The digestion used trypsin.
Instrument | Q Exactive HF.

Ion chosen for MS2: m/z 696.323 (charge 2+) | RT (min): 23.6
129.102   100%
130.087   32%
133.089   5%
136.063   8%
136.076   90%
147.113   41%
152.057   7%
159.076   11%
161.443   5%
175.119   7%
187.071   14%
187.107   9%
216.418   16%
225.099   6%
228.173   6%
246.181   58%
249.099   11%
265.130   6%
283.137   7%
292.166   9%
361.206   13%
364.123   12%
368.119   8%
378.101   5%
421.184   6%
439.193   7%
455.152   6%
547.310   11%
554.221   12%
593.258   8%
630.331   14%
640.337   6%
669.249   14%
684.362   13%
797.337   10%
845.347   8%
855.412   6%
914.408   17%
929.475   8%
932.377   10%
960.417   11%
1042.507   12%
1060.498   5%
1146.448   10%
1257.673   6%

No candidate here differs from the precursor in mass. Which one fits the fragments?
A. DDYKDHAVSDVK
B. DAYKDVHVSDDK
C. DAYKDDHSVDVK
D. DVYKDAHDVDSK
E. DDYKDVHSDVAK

C fits best. b and y ions that find a matching peak: 6 for A, 5 for B, 12 for C, 1 for D and 2 for E.

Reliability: 99%
Marked peaks:
m/z 147.113: y1 +K
m/z 246.181: y2 +V
m/z 361.206: y3 +D
m/z 547.310: y5 +SV
m/z 684.362: y6 +H
m/z 914.408: y8 +DD
m/z 1042.507: y9 +K
m/z 187.071: b2 +DA
m/z 593.258: b5 +YKD
m/z 845.347: b7 +DH
m/z 932.377: b8 +S
m/z 1146.448: b10 +VD
m/z 129.102: y1-H2O
m/z 130.087: y1-NH3
m/z 159.076: a2
m/z 187.107: int. SV
m/z 225.099: int. HS
m/z 292.166: int. YK
m/z 368.119: int. DDH
m/z 439.193: int. DHSV
m/z 455.152: int. DDHS
m/z 136.076: imm(Y)